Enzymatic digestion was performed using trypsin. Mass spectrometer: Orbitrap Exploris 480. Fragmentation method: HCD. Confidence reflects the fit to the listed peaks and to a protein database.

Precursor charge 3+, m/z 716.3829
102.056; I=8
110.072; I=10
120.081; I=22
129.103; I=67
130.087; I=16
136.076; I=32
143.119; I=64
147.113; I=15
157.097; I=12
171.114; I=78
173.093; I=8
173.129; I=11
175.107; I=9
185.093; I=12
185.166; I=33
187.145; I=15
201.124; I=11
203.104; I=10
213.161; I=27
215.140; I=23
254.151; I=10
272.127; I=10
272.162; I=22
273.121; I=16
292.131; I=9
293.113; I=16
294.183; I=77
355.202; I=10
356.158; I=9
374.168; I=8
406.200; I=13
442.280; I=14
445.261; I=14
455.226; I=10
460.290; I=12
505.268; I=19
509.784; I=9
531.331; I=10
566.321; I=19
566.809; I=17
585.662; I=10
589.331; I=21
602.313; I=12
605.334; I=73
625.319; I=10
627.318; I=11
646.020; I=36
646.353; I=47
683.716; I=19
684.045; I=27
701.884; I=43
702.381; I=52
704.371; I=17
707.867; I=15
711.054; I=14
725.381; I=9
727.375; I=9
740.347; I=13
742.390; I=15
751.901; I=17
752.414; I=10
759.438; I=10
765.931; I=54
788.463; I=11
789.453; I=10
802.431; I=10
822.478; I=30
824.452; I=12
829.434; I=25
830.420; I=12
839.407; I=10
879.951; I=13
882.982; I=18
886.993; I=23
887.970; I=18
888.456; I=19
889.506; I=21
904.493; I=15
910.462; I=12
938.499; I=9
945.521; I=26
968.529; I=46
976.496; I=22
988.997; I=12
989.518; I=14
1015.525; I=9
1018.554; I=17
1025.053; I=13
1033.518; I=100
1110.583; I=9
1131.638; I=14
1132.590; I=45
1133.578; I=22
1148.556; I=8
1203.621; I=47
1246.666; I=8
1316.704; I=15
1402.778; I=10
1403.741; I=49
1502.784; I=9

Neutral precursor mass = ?
Evaluating 3 × (m/z − 1.00728) gives 2146.127 Da.

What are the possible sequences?
VATTGNTVSLAVGFSHPVDFK
Estimated confidence: 0.99

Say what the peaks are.
110.072 H immonium, 120.081 F immonium, 129.103 y(1)-H2O, 130.087 y(1)-NH3, 143.119 a(2), 147.113 y(1), 157.097 int VG, 171.114 b(2), 173.093 int AT, 173.129 int TV-CO, 175.107 int TT-CO, 185.093 int TT-H2O, 201.124 int TV, 203.104 int TT, 254.151 b(3)-H2O, 272.162 b(3), 273.121 int TGN, 292.131 int GFS, 294.183 y(2), 355.202 b(4)-H2O, 374.168 int TTGN, 602.313 y(11)++, 605.334 y(5), 627.318 b(7)-H2O, 702.381 y(13)++, 727.375 b(8)-NH3, 742.390 y(6), 751.901 y(14)++, 802.431 y(15)++, 829.434 y(7), 887.970 y(17)++, 938.499 y(18)++, 976.496 y(8), 988.997 y(19)++, 1033.518 y(9), 1132.590 y(10), 1203.621 y(11), 1316.704 y(12), 1403.741 y(13), 1502.784 y(14)
Probably co-isolated: VLYEIKGVDIETAKEALTR [z=3] - 213.161 b(2), 460.290 y(4), 505.268 b(4), 589.331 y(5), 788.463 y(7), 1018.554 y(9), 1131.638 y(10), 1246.666 y(11)